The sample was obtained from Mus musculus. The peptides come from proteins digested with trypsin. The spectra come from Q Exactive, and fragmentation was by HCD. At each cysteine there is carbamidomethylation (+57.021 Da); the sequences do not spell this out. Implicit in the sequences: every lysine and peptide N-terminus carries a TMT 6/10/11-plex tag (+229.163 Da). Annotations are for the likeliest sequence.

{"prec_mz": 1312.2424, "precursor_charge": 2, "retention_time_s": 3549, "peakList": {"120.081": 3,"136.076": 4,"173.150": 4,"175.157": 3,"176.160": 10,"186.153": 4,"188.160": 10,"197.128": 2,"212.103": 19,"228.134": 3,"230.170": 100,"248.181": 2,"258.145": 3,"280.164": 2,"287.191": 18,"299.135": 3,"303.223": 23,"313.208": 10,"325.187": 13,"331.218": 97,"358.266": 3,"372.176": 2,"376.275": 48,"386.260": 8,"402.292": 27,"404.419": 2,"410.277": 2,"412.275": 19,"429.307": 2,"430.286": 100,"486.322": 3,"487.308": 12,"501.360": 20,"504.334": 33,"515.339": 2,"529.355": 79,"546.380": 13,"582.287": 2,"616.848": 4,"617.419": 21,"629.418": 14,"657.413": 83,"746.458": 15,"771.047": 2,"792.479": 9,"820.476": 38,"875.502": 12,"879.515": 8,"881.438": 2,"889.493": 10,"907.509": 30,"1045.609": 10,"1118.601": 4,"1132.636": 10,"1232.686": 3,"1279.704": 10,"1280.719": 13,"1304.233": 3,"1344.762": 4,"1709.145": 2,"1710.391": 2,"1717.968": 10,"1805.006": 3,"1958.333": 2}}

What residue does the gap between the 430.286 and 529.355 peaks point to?
The residue matching the gap of 99.069 is valine (V), residue mass 99.068.

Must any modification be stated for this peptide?
Negative.

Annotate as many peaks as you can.
ion	m/z
imm F	120.081
imm Y	136.076
PN internal	212.103
VQ internal	228.134
intact tag	230.170
SGI internal	258.145
SPN internal	299.135
a1+	303.223
PNL internal	325.187
b1+	331.218
y1-H2O+	358.266
IEE internal	372.176
y1+	376.275
a2+	402.292
b2-H2O+	412.275
b2+	430.286
y2-H2O+	486.322
y2-NH3+	487.308
a3+	501.360
y2+	504.334
b3+	529.355
y3+	617.419
a4+	629.418
b4+	657.413
y4+	746.458
a5+	792.479
b5+	820.476
y5+	875.502
a6+	879.515
b6-H2O+	889.493
b6+	907.509
y7+	1045.609
b8+	1118.601
y8+	1132.636
y9+	1279.704
b10+	1344.762

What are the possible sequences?
TVVQYSPNLIFSGIEEIQK (confident)